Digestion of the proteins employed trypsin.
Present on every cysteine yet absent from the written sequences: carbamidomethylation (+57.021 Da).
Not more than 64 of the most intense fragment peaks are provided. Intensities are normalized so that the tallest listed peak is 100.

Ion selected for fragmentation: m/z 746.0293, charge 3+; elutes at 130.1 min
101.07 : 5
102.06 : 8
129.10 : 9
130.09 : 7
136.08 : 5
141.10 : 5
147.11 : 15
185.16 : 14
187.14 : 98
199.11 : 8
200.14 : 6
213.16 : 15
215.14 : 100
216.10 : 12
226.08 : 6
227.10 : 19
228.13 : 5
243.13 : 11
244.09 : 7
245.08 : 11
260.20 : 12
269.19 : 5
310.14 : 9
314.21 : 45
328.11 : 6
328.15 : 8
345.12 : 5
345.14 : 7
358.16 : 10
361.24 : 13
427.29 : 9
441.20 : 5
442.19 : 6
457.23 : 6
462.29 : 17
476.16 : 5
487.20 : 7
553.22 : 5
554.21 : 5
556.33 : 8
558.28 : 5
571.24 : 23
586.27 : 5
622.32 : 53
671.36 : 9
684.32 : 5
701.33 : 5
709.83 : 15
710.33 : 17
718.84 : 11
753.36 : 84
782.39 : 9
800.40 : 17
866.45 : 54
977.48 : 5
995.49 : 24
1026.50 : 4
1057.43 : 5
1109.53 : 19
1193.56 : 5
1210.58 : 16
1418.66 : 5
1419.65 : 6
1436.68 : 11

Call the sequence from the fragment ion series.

The 3+ precursor at m/z 746.0293 corresponds to a neutral mass of 2235.066 Da.

The y series goes from the C-terminus, and its starting value is water plus a proton (19.018):
y1 147.11: +128.09 = K
y2 260.20: +113.09 = L/I
y3 361.24: +101.04 = T
y4 462.29: +101.05 = T
y5 622.32: +160.03 = C(+57.02)
y6 753.36: +131.04 = M
y7 866.45: +113.09 = L/I
y8 995.49: +129.04 = E
y9 1109.53: +114.04 = N
y10 1210.58: +101.05 = T
y12 1436.68: +226.10 = a gap that could be E + P
From the end of the y ladder to the whole peptide (MH+): 799.39 = a gap, left open

For the b series, read from the N-terminus and start from a proton (1.007):
b2 215.14: +214.13 = a gap that could be L/I + T
b3 314.21: +99.07 = V
b4 427.29: +113.08 = L/I
b5 556.33: +129.04 = E
b6 671.36: +115.03 = D
b7 800.40: +129.04 = E
b9 1026.50: +226.10 = a gap that could be E + P

That gives {214.13}VLEDE{226.10}TNELMCTTLK; these steps do not settle the rest. L stands for leucine or isoleucine, which have the same mass.

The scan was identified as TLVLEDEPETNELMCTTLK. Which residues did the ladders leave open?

214.13 = TL (calculated 214.132)
226.10 = PE (calculated 226.095)
The whole peptide comes to 2235.065 Da, against 2235.066 measured.

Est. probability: 99%
Explained peaks: 102.06 = Imm-E | 129.10 = y1-H2O | 130.09 = y1-NH3 | 147.11 = y1 | 185.16 = internal LV-CO | 187.14 = a2 | 199.11 = internal EP-CO | 213.16 = internal LV | 215.14 = b2 | 216.10 = internal TN | 226.08 = internal NE-H2O | 227.10 = internal EP | 243.13 = internal LE | 244.09 = internal NE | 245.08 = internal ED | 260.20 = y2 | 310.14 = internal PET-H2O | 314.21 = b3 | 328.15 = internal PET | 345.14 = internal ETN | 358.16 = internal LED | 361.24 = y3 | 427.29 = b4 | 442.19 = internal PETN | 457.23 = internal VLED | 462.29 = y4 | 487.20 = internal LEDE | 556.33 = b5 | 571.24 = internal PETNE | 622.32 = y5 | 671.36 = b6 | 684.32 = internal PETNEL | 709.83 = y12-H2O++ | 710.33 = y12-NH3++ | 718.84 = y12++ | 753.36 = y6 | 782.39 = b7-H2O | 800.40 = b7 | 866.45 = y7 | 977.48 = y8-H2O | 995.49 = y8 | 1026.50 = b9 | 1109.53 = y9 | 1193.56 = y10-NH3 | 1210.58 = y10 | 1418.66 = y12-H2O | 1419.65 = y12-NH3 | 1436.68 = y12